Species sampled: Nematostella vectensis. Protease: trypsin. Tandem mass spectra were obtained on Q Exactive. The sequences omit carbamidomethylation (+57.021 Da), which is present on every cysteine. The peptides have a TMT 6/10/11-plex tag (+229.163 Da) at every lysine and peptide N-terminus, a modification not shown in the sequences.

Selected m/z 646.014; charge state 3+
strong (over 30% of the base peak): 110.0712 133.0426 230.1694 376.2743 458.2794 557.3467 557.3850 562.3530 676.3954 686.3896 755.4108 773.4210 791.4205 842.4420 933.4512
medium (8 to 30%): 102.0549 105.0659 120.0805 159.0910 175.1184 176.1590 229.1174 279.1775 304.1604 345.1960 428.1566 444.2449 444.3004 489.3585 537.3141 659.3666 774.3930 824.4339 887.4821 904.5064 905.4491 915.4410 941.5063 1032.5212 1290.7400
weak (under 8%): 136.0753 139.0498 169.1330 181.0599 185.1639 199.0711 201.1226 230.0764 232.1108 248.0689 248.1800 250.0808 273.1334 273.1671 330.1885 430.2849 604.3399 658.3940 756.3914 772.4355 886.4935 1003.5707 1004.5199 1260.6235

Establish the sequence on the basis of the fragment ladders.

With a charge of 3+, the precursor at m/z 646.014 amounts to 1935.020 Da as a neutral molecule.

y ions read from the C-terminal end; the starting point is water plus a proton (19.018):
y1 376.2743: +357.2565 = K(+229.16)
y2 562.3530: +186.0787 = W
y3 676.3954: +114.0424 = N
y4 791.4205: +115.0251 = D
y5 904.5064: +113.0859 = L/I
y6 1003.5707: +99.0643 = V
Interval from the last y ion to the full peptide (MH+): 932.46 = a gap of unknown composition

Starting from a proton (1.007), the b series reads from the N-terminus:
b1 345.1960: +344.1887 = D with the terminal +229.16
b2 458.2794: +113.0834 = L/I
b3 557.3467: +99.0673 = V
b4 686.3896: +129.0429 = E
b5 773.4210: +87.0314 = S
b6 933.4512: +160.0302 = C(+57.02)
b7 1032.5212: +99.0700 = V
b9 1260.6235: +228.1023 = tentatively D + L/I, or E + V, or M + P, or N + N, order unknown
What remains between the final b ion and the whole peptide (MH+, less water)? 657.39 = a gap of unknown composition

The peptide in the match is DIVESCVLDNWK, at 1935.018 Da by calculation. These steps cannot tell L from I.

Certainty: firm, 99%
Peaks accounted for: y1 = 376.27 | y2 = 562.35 | y3 = 676.40 | y4 = 791.42 | y5 = 904.51 | y6 = 1003.57 | b1 = 345.20 | b2 = 458.28 | b3 = 557.35 | b4 = 686.39 | b5 = 773.42 | b6 = 933.45 | b7 = 1032.52 | b9 = 1260.62 | y2-NH3^2+ = 273.17 | y3-NH3 = 659.37 | y3-NH3^2+ = 330.19 | y4-NH3 = 774.39 | y5-H2O = 886.49 | y5-NH3 = 887.48 | y5-NH3^2+ = 444.24 | b5-H2O = 755.41 | b6-H2O = 915.44 | a2 = 430.28 | a4 = 658.39 | a7 = 1004.52 | int. VE-CO = 201.12 | int. VE = 229.12 | int. DN = 230.08 | int. SC = 248.07 | E immonium = 102.05 | C(cam) immonium = 133.04 | W immonium = 159.09 | intact tag = 230.17